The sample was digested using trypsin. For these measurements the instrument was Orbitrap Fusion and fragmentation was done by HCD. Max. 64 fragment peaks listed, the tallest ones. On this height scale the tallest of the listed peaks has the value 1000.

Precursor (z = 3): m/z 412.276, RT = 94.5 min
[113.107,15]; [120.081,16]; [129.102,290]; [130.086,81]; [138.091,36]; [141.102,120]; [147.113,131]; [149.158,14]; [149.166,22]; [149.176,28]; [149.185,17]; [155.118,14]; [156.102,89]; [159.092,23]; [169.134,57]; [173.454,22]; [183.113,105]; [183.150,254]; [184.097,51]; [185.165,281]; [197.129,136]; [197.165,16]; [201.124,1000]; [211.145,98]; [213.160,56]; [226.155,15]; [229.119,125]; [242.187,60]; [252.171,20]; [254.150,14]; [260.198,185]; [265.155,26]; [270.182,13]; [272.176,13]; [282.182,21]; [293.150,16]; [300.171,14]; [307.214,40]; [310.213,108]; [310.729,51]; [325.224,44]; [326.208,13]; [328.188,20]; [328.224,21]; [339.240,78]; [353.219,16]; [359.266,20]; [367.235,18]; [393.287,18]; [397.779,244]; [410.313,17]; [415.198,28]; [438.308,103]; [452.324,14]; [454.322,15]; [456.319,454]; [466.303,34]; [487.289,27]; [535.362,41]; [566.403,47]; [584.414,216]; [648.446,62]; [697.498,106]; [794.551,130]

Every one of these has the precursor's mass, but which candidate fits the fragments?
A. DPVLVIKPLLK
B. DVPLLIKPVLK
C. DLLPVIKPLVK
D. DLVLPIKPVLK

D = DLVLPIKPVLK.

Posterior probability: 99%
Annotation:
y1-H2O	129.102
y1-NH3	130.086
y1	147.113
int. PV-CO	169.134
int. LP-CO	183.150
int. LV-CO	185.165
int. PV	197.129
a2	201.124
int. LP	211.145
int. LV	213.160
int. KP	226.155
b2	229.119
y2-H2O	242.187
y2	260.198
int. VLP	310.213
int. KPV	325.224
b3	328.188
int. PIK	339.240
y3	359.266
y7²⁺	397.779
y4-H2O	438.308
int. LPIK	452.324
y8²⁺	454.322
y4	456.319
int. PIKPV	535.362
y5	584.414
int. PIKPVL	648.446
y6	697.498
y7	794.551